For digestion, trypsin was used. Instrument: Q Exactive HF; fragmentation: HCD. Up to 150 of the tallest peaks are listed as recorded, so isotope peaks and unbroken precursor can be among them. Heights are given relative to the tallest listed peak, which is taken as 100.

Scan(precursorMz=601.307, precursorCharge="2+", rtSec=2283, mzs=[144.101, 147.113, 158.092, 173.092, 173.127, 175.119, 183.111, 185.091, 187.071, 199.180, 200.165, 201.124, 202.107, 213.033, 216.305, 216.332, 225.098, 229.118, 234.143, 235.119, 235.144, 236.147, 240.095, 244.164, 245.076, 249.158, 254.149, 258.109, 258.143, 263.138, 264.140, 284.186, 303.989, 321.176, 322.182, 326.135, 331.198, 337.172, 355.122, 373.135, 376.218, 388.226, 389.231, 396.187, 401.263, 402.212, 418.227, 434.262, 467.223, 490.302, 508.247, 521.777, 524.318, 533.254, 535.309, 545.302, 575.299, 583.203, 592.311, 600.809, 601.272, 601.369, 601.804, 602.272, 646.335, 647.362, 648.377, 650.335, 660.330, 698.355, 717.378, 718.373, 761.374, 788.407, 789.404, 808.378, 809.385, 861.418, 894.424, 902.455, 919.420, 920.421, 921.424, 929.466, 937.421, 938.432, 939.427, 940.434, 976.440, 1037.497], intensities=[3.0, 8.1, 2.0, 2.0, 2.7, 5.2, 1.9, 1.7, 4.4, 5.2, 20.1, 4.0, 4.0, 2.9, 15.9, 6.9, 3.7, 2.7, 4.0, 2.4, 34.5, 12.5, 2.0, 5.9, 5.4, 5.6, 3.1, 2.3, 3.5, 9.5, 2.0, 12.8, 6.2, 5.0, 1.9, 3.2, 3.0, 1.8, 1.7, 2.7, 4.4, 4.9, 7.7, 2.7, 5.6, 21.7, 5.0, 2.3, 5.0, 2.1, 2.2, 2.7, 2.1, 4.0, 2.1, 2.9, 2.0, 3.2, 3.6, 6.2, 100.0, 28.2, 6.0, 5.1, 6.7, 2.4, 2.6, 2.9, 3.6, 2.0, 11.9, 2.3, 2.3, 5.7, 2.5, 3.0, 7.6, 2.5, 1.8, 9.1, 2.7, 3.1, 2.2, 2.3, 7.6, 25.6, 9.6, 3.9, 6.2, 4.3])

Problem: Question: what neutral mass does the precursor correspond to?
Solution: 1200.599 Da, the result of (m/z minus 1.00728) times 2.

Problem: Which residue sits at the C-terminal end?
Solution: K (lysine).

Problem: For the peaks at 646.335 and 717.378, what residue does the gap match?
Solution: The difference is 71.043, which corresponds to alanine (A), residue mass 71.037.

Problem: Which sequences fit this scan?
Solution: EGINAALDSPSK (high)

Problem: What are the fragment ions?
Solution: y7 (717.378), y9 (902.455), y1 (147.113), y6 (646.335), y8 (788.407), b5-H2O (467.223), y4 (418.227), b2 (187.071), b11-H2O (1037.497), y5 (533.254), y2 (234.143), p-H2O++ (592.311), y3 (331.198), b4-H2O (396.187), y8 isotope (789.404)

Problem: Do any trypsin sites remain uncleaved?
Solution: No missed sites.

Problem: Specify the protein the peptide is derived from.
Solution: BRCA1-associated protein (BRAP, A0AAA9RVS2), residues 109 to 120.

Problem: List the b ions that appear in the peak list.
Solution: b2.

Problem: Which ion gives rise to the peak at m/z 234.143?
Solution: It is y2 at m/z 234.143: the last 2 residues (SK), charge 1+.